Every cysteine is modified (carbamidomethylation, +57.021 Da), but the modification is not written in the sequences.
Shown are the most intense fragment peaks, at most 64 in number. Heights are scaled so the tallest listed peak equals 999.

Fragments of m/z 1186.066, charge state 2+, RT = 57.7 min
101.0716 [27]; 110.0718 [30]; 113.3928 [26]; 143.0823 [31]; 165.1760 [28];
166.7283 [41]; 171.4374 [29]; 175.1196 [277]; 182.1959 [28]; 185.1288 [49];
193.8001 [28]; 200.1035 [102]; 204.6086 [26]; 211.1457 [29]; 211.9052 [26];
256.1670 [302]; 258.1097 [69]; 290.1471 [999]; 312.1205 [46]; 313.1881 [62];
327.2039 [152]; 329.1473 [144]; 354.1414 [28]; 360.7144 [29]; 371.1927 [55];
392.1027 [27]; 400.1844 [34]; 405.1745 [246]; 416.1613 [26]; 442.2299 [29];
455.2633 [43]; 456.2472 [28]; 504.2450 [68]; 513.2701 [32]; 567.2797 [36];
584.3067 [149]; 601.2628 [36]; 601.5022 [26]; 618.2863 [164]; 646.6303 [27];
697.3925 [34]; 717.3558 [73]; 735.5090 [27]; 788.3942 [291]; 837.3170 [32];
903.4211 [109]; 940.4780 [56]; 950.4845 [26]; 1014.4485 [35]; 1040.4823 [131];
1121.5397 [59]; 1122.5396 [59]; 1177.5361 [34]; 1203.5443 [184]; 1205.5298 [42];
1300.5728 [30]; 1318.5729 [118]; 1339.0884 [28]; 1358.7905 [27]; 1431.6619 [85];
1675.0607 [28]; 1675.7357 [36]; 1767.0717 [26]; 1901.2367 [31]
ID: AAIAQELNELDYHDAVNVN(deam)DR
Chance of being right: 0.99
Modified residues: deamidation on N19
Chemical formula: C100H155N29O38
Explained intensity: 82%
Bonds covered: 18 of 20
From protein: Alpha-actinin-2 (ACTN2, P35609)
Position in protein: 462-482
Protein's organism: Homo sapiens
Measured neutral mass: 2370.117 Da
Peak annotations:
101.0716 [27] [imm. Q]; 110.0718 [30] [imm. H]; 113.3928 [26] [?]; 143.0823 [31] [b2+]; 165.1760 [28] [?];
166.7283 [41] [?]; 171.4374 [29] [?]; 175.1196 [277] [y1+]; 182.1959 [28] [?]; 185.1288 [49] [int(AI)];
193.8001 [28] [?]; 200.1035 [102] [int(AQ)]; 204.6086 [26] [?]; 211.1457 [29] [?]; 211.9052 [26] [?];
256.1670 [302] [b3+]; 258.1097 [69] [int(QE)]; 290.1471 [999] [y2+]; 312.1205 [46] [?]; 313.1881 [62] [int(IAQ)];
327.2039 [152] [b4+]; 329.1473 [144] [int(AQE)]; 354.1414 [28] [?]; 360.7144 [29] [?]; 371.1927 [55] [int(QEL)];
392.1027 [27] [?]; 400.1844 [34] [int(DAVN)]; 405.1745 [246] [y3+]; 416.1613 [26] [int(DYH)]; 442.2299 [29] [int(IAQE)];
455.2633 [43] [b5+]; 456.2472 [28] [?]; 504.2450 [68] [y4+]; 513.2701 [32] [?]; 567.2797 [36] [b6-NH3+];
584.3067 [149] [b6+]; 601.2628 [36] [y5-NH3+]; 601.5022 [26] [?]; 618.2863 [164] [y5+]; 646.6303 [27] [?];
697.3925 [34] [b7+]; 717.3558 [73] [y6+]; 735.5090 [27] [?]; 788.3942 [291] [y7+]; 837.3170 [32] [?];
903.4211 [109] [y8+]; 940.4780 [56] [b9+]; 950.4845 [26] [?]; 1014.4485 [35] [y17-NH3++]; 1040.4823 [131] [y9+];
1121.5397 [59] [?]; 1122.5396 [59] [?]; 1177.5361 [34] [?]; 1203.5443 [184] [y10+]; 1205.5298 [42] [?];
1300.5728 [30] [y11-H2O+]; 1318.5729 [118] [y11+]; 1339.0884 [28] [?]; 1358.7905 [27] [?]; 1431.6619 [85] [y12+];
1675.0607 [28] [?]; 1675.7357 [36] [?]; 1767.0717 [26] [?]; 1901.2367 [31] [?]

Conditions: The origin of the sample is Homo sapiens. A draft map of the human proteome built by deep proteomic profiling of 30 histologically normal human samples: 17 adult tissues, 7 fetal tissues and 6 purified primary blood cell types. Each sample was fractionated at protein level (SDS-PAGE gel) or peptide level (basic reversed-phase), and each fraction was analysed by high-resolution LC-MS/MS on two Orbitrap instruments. Experimental condition: clinical group: histologically normal; time: adult; material: heart; extract: basic reversed-phase peptide fractionation; method: basic reversed-phase fractionation, LTQ Orbitrap Velos; fraction: 23. Fragmentation = HCD.